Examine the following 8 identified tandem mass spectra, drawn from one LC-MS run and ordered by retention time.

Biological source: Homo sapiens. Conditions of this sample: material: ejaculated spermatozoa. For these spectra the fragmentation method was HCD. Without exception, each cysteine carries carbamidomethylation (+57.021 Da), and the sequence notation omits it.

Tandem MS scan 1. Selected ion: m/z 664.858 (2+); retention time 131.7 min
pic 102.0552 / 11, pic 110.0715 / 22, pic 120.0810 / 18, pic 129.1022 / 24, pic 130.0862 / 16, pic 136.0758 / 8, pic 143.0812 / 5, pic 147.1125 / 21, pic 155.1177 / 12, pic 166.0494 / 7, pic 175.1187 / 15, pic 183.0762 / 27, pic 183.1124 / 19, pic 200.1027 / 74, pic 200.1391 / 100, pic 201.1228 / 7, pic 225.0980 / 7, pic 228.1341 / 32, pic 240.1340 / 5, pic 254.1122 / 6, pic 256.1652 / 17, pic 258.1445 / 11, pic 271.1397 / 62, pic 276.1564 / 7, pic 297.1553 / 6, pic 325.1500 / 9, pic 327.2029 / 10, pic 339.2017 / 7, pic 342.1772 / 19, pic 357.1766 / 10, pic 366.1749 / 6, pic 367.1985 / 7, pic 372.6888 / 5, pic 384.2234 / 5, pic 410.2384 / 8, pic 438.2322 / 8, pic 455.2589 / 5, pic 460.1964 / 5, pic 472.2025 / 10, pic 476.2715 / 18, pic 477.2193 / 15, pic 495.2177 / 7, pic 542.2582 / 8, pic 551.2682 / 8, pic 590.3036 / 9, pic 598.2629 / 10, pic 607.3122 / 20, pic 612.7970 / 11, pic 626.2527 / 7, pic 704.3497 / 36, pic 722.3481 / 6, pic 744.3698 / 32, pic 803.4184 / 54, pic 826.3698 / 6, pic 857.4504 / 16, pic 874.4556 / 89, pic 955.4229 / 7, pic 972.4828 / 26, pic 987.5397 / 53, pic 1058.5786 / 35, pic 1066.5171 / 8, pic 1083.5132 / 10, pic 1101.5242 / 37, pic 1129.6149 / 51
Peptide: [Carbamyl]-RAALAVNICAAR (90%)
Modified residues: carbamylation on the N-terminus; Molecular formula: C54H97N21O16S; From protein: T-complex protein 1 subunit zeta-2 (CCT6B, Q92526); Location: 17-28; Measured neutral mass: 1327.701 Da
Fragment ions: y1 175.1187, y4 477.2193, y5 590.3036, y6 704.3497, y7 803.4184, y8 874.4556, y9 987.5397, y10 1058.5786, y11 1129.6149, y4-NH3 460.1964, AAL internal 256.1652, VNI internal 327.2029
Likely also present: NLEDIHMSLEK, 2+, precursor 664.83. Ions: y1 147.1125, b2 228.1341, y2 276.1564, b3 357.1766, b4 472.2025, y4 476.2715, y5 607.3122, b6 722.3481, y6 744.3698, y7 857.4504, y8 972.4828, y9 1101.5242

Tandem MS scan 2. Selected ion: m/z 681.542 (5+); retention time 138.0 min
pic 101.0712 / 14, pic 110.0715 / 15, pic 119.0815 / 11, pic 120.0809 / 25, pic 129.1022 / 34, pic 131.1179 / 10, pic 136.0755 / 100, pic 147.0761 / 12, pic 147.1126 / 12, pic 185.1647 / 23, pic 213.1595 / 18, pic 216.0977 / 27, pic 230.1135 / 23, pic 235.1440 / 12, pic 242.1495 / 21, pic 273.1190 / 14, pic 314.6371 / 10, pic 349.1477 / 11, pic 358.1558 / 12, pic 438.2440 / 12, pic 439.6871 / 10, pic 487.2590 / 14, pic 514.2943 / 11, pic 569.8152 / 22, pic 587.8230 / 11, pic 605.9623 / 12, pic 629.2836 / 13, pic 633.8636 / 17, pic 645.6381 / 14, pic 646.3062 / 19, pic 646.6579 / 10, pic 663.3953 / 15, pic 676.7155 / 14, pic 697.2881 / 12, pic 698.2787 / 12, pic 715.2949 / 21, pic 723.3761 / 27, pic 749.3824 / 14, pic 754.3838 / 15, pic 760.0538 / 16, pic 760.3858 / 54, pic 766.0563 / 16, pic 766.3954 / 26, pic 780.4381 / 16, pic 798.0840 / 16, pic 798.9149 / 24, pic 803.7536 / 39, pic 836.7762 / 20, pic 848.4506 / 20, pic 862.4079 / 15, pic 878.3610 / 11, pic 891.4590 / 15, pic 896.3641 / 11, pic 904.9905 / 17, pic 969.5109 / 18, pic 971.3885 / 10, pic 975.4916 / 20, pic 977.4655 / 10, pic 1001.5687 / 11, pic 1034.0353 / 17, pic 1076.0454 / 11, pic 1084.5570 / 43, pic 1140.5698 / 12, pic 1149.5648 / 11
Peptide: TQGGSQSSYVLQTEELVVNKQQRETKNSHQ (90%)
Modified residues: none; Molecular formula: C141H231N45O53; From protein: Semenogelin-2 (SEMG2, Q02383); Location: 186-215; Measured neutral mass: 3402.674 Da
Fragment ions: y1 147.0761, y12^2 749.3824, y13^2 798.9149, y14^2 848.4506, y15^2 904.9905, y16^2 969.5109, y17^2 1034.0353, y18^2 1084.5570, y18^3 723.3761, y19^3 766.0563, y20^3 803.7536, y21^3 836.7762, b2 230.1135, b9 896.3641, y18-NH3^2 1076.0454, b8-H2O 715.2949, b9-H2O 878.3610, GSQ internal 273.1190, immonium Q 101.0712, immonium H 110.0715, immonium Y 136.0755, y19^3 13C 766.3954

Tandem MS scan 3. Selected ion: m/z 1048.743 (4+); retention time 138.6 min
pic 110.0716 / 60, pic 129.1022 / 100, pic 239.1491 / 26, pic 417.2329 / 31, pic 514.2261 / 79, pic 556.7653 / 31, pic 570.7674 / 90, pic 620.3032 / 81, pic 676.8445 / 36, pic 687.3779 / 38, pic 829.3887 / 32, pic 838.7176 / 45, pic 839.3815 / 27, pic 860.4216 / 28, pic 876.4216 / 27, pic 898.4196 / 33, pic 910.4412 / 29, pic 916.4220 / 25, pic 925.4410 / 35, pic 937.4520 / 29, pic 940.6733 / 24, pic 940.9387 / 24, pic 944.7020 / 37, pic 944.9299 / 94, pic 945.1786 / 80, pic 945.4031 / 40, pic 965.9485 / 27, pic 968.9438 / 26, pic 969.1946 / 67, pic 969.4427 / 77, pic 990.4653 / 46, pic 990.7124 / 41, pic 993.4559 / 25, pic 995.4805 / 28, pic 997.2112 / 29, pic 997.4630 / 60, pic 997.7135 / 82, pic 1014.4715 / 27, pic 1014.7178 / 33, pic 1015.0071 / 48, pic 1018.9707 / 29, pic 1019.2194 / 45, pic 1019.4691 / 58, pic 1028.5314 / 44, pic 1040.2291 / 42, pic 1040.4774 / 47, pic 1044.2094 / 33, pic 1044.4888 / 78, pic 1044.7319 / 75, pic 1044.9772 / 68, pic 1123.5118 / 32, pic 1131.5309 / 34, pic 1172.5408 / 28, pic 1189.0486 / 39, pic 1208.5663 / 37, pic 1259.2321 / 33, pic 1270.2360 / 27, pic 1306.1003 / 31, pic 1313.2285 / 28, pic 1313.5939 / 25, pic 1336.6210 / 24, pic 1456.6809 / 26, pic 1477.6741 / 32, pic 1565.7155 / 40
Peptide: KQESSESHNIVITEHEVAQDDHLTQQYNEDRNPIST (90%)
Modified residues: none; Molecular formula: C174H271N53O68; From protein: Semenogelin-2 (SEMG2, Q02383); Location: 547-582; Measured neutral mass: 4190.943 Da
Fragment ions: y4 417.2329, y6 687.3779, y10 1208.5663, y11 1336.6210, y13 1565.7155, y16^2 965.9485, y20^2 1172.5408, b9^2 514.2261, b10^2 570.7674, b11^2 620.3032, b12^2 676.8445, b15^2 860.4216, b20^2 1131.5309, b21^2 1189.0486, b22^3 838.7176, b23^3 876.4216, b26^3 995.4805, b32^3 1259.2321, y17-H2O^2 1014.4715, b2-H2O 239.1491, b10-NH3 1123.5118, b16-NH3^2 916.4220, p-NH3^4 1044.4888, immonium H 110.0716, p-NH3^4 13C 1044.7319, p-NH3^4 13C2 1044.9772

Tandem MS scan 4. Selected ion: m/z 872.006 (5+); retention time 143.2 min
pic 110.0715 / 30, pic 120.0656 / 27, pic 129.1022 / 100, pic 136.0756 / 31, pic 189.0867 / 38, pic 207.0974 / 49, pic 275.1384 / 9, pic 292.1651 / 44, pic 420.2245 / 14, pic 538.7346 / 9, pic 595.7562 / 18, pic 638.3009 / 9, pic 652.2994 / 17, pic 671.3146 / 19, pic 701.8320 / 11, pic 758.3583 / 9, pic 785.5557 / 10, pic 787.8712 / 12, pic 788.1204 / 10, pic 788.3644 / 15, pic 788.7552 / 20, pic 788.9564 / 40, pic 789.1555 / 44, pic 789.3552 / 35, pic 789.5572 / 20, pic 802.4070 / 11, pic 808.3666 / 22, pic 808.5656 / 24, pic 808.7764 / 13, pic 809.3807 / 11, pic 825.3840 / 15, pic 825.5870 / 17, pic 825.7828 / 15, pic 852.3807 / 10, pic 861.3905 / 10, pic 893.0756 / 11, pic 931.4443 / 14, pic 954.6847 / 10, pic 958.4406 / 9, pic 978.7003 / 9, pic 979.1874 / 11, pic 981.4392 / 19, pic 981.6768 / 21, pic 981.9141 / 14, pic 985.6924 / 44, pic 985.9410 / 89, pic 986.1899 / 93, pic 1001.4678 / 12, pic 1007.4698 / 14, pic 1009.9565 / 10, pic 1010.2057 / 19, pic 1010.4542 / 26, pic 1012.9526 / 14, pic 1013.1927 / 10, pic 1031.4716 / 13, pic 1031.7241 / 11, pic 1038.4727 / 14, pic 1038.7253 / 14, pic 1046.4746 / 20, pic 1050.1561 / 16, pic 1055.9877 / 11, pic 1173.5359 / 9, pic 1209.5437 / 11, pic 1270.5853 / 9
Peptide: YKQESSESHNIVITEHEVAQDDHLTQQYN[Deamidated]EDRNPIST (98%)
Modified residues: deamidation on N29; Molecular formula: C183H279N53O71; From protein: Semenogelin-2 (SEMG2, Q02383); Location: 546-582; Measured neutral mass: 4354.994 Da
Fragment ions: y1 120.0656, y2 207.0974, y7 802.4070, y8 931.4443, y9 1046.4746, y10 1209.5437, y21^3 825.3840, b2 292.1651, b3 420.2245, b4^2 275.1384, b7 852.3807, b9^2 538.7346, b10^2 595.7562, b11^2 652.2994, b12^2 701.8320, b17^3 671.3146, b22^2 1270.5853, b23^3 893.0756, y2-H2O 189.0867, immonium H 110.0715, immonium Y 136.0756

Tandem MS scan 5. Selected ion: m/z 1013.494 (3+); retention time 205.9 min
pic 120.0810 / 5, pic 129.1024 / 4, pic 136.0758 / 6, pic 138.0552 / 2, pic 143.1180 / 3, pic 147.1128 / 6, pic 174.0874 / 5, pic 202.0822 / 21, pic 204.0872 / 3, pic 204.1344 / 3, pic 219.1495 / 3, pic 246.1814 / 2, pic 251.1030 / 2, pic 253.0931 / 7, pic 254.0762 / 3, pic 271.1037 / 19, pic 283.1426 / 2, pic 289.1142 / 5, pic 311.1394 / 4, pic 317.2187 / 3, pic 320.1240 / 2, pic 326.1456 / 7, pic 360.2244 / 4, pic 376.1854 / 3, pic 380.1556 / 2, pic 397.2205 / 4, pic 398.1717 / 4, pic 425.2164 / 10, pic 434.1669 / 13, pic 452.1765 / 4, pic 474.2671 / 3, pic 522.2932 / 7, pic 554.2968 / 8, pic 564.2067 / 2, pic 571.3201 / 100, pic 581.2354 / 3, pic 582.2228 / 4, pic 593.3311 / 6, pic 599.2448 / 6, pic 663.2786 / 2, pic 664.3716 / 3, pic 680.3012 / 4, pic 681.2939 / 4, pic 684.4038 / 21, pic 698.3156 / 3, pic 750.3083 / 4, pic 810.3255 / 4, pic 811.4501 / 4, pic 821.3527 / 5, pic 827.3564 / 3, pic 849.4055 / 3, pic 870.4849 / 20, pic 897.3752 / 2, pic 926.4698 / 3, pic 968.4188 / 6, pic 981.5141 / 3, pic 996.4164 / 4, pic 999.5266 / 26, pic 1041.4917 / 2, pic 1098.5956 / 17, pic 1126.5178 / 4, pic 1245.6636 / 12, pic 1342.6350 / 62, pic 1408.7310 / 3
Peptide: [Carbamyl]-VDEQMLNVQNKNSSYFVEWIPNNVK (98%)
Modified residues: carbamylation on the N-terminus; Molecular formula: C134H204N36O43S; Measured neutral mass: 3037.460 Da
Fragment ions: y1 147.1128, y2 246.1814, y3 360.2244, y4 474.2671, y5 571.3201, y6 684.4038, y7 870.4849, y8 999.5266, y9 1098.5956, y10 1245.6636, y11 1408.7310, b11 1342.6350, y1-H2O 129.1024, y5-NH3 554.2968, y8-H2O 981.5141, NS-CO internal 174.0874, NS internal 202.0822, SY internal 251.1030, NSS-H2O internal 271.1037, YF-CO internal 283.1426, NSS internal 289.1142, YF internal 311.1394, PNN internal 326.1456, FVE internal 376.1854, WIP internal 397.2205, SYF internal 398.1717, PNNV internal 425.2164, NSSY internal 452.1765, immonium F 120.0810, immonium Y 136.0758

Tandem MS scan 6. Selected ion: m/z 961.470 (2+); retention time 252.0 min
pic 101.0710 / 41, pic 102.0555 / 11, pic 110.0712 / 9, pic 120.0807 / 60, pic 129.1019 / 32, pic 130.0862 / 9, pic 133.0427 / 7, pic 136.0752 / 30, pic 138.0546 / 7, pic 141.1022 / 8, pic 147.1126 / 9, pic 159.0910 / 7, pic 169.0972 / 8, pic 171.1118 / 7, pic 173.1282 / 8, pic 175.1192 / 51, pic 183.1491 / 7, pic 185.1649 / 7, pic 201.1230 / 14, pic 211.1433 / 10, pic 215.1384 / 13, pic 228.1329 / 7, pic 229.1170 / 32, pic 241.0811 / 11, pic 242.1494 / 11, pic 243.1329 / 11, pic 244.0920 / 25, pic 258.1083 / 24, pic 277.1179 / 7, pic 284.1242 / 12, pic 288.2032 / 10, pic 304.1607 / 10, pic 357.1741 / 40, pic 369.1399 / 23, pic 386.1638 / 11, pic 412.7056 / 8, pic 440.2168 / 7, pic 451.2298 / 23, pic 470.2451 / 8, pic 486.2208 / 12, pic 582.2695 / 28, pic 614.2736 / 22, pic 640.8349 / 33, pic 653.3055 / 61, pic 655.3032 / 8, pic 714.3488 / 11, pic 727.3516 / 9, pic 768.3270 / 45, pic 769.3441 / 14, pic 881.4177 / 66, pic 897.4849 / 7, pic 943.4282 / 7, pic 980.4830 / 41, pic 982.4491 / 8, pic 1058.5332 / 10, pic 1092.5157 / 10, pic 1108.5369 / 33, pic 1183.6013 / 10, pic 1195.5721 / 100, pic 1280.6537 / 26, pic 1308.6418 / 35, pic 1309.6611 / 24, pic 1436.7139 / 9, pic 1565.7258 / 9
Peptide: LDQEQLSQVLDAMFER (99%)
Modified residues: none; Molecular formula: C82H132N22O29S; From protein: cAMP-dependent protein kinase type II-alpha regulatory subunit (PRKAR2A, P13861); Location: 143-158; Measured neutral mass: 1920.925 Da
Fragment ions: y1 175.1192, y2 304.1607, y3 451.2298, y4 582.2695, y5 653.3055, y6 768.3270, y7 881.4177, y8 980.4830, y9 1108.5369, y10 1195.5721, y11 1308.6418, y12 1436.7139, b2 229.1170, b3 357.1741, b4 486.2208, b5 614.2736, b6 727.3516, a2 201.1230, QV internal 228.1329, QL internal 242.1494, DQ internal 244.0920, QE internal 258.1083, FE internal 277.1179, QEQ internal 386.1638, immonium Q 101.0710, immonium E 102.0555, immonium F 120.0807

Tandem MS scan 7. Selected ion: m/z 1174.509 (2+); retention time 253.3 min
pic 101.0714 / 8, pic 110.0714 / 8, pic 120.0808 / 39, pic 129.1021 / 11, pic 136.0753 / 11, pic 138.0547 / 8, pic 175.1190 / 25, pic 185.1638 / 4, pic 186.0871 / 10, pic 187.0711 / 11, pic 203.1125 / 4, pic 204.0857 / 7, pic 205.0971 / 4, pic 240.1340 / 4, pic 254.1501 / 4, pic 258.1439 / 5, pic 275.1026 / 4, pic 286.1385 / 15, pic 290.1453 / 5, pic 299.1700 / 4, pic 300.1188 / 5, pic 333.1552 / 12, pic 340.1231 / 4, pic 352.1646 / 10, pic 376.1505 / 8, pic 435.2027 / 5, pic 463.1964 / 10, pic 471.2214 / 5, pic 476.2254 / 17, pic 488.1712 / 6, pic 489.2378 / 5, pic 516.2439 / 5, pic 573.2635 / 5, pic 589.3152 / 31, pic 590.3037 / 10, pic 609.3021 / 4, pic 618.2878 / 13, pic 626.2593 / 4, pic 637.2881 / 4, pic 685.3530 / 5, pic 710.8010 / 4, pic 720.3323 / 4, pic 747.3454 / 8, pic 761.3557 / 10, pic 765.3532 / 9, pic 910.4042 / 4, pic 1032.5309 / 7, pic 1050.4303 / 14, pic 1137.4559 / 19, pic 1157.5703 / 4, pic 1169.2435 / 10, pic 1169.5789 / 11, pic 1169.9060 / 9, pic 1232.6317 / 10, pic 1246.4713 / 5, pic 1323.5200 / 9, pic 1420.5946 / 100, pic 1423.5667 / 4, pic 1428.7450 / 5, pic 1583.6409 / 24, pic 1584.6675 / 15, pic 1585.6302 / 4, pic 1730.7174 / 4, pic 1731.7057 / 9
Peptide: N[Deamidated]GIQGFFYPWSCEGDIWDR (99%)
Modified residues: deamidation on N1; Molecular formula: C108H142N26O32S; From protein: Transmembrane protein 190 (TMEM190, Q8WZ59); Location: 22-40; Measured neutral mass: 2347.003 Da
Fragment ions: y1 175.1190, y2 290.1453, y3 476.2254, y4 589.3152, y6 761.3557, y8 1050.4303, y9 1137.4559, y10 1323.5200, y11 1420.5946, y11^2 710.8010, y12 1583.6409, y13 1730.7174, b3 286.1385, b5 471.2214, b6 618.2878, b7 765.3532, b7-H2O 747.3454, b8-H2O 910.4042, a3 258.1439, QG internal 186.0871, EG internal 187.0711, GF internal 205.0971, GIQ internal 299.1700, QGF internal 333.1552, GFF internal 352.1646, immonium Q 101.0714, immonium F 120.0808, immonium Y 136.0753

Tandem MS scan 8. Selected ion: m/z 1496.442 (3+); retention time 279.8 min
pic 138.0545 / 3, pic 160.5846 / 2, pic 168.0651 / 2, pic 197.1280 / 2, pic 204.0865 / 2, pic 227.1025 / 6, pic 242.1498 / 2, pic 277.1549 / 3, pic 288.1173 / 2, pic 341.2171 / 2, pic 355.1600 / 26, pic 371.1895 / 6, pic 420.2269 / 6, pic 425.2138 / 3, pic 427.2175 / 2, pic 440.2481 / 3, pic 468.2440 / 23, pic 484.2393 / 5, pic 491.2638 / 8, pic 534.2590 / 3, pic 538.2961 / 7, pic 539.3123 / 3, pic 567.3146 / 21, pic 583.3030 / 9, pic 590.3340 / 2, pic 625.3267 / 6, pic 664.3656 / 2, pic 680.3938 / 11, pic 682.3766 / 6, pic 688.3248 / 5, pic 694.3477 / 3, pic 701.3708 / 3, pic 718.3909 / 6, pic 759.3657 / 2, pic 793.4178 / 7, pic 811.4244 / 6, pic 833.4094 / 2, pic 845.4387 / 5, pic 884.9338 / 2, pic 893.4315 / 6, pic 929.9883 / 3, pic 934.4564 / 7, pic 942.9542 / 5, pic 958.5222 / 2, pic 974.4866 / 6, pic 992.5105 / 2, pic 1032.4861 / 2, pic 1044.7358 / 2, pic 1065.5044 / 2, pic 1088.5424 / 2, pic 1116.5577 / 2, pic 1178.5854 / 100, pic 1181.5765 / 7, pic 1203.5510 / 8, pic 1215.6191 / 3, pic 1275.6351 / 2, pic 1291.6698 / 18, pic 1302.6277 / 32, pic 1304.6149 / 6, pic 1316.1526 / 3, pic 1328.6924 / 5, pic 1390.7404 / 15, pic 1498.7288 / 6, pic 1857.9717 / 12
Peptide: STVHISSVYNDVPVTEGVVYIEQLPEQIVIPFTDQVACLK (99%)
Modified residues: only the fixed ones; Molecular formula: C203H320N48O64S; From protein: Calcium-binding tyrosine phosphorylation-regulated protein (CABYR, O75952); Location: 289-328; Measured neutral mass: 4486.304 Da
Fragment ions: y3 420.2269, y4 491.2638, y5 590.3340, y6 718.3909, y7 833.4094, y8 934.4564, y10 1178.5854, y11 1291.6698, y12 1390.7404, y16 1857.9717, b4 425.2138, b5 538.2961, b6 625.3267, b8 811.4244, b9 974.4866, b10 1088.5424, b11 1203.5510, b12 1302.6277, b14 1498.7288, b17^2 893.4315, b18^2 942.9542, b19^2 992.5105, y6-NH3 701.3708, b7-H2O 694.3477, b8-H2O 793.4178, b17-NH3^2 884.9338, b20-NH3^2 1065.5044, VP internal 197.1280, PE internal 227.1025, QL internal 242.1498, YI internal 277.1549, TEG internal 288.1173, QIV internal 341.2171, PEQ internal 355.1600, IEQ internal 371.1895, PVTE internal 427.2175, EQLP internal 468.2440, PVTEG internal 484.2393, PEQIV internal 567.3146, PVTEGV internal 583.3030, PEQIVI internal 680.3938, PFTDQV internal 688.3248